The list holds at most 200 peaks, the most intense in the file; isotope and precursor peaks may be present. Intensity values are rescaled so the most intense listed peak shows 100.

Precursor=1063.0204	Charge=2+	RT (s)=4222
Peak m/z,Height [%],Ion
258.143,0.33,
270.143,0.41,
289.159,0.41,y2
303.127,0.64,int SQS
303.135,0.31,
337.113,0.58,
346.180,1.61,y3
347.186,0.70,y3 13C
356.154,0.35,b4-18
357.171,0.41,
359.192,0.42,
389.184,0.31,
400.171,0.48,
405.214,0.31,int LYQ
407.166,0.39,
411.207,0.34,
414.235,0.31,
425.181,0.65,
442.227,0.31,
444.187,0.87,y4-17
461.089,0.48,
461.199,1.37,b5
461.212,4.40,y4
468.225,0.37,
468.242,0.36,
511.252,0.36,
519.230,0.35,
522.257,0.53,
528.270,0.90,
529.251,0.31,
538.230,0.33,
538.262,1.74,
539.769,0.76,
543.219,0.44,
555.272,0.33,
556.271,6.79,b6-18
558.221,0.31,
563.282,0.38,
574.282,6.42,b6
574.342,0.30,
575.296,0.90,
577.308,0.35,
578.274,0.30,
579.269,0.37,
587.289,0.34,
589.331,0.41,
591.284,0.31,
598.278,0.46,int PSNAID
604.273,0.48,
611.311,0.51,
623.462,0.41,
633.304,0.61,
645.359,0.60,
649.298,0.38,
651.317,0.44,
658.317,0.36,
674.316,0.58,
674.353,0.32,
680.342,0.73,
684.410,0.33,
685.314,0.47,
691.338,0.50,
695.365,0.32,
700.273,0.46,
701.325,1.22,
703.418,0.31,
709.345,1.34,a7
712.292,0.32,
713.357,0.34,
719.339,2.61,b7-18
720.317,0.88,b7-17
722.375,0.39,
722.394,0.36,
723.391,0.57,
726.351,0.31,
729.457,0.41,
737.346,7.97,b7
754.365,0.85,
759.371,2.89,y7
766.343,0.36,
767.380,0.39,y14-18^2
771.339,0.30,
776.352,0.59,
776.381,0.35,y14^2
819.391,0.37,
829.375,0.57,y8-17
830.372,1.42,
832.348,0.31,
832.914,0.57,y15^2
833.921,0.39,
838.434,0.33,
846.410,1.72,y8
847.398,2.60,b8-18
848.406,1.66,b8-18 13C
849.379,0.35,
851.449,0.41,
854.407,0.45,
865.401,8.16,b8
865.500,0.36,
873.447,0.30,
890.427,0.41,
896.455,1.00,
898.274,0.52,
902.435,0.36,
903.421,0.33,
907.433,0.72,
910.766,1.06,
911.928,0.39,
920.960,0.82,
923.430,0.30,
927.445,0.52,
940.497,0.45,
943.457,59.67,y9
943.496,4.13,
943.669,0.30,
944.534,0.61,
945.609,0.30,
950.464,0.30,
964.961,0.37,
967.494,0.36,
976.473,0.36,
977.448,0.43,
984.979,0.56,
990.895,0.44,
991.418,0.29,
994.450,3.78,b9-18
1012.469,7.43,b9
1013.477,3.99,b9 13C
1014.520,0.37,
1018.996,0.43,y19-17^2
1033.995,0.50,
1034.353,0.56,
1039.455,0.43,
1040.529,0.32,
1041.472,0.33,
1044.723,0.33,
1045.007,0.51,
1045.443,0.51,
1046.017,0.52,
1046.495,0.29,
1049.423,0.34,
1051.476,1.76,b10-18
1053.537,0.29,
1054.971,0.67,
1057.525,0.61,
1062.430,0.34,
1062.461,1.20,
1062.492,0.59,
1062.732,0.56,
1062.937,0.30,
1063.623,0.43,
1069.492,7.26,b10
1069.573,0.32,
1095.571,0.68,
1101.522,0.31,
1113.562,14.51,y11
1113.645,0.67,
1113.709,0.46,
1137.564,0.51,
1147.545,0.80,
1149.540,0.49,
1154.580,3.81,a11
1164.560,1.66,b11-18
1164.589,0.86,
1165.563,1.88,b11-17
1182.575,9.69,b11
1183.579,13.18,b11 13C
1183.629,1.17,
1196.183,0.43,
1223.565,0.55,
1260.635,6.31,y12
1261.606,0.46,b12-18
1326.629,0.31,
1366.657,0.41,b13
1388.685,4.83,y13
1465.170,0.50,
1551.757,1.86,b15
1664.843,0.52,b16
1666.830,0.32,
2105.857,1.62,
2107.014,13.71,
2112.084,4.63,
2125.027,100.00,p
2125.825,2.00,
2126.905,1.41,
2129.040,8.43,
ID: ASQSSLYQFGIPSNAIDGNR [very strong]
PTMs: none
Elemental formula: C91H141N27O32
Precursor error: +1.2 ppm
Protein match: Si:ch211-215k15.4 (LOC115176720, A0A674DZW1)
Location: 187-206
Measured neutral mass: 2124.026 Da

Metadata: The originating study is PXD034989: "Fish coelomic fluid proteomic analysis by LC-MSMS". The digestion used trypsin. The experiment used timsTOF Pro as its mass spectrometer.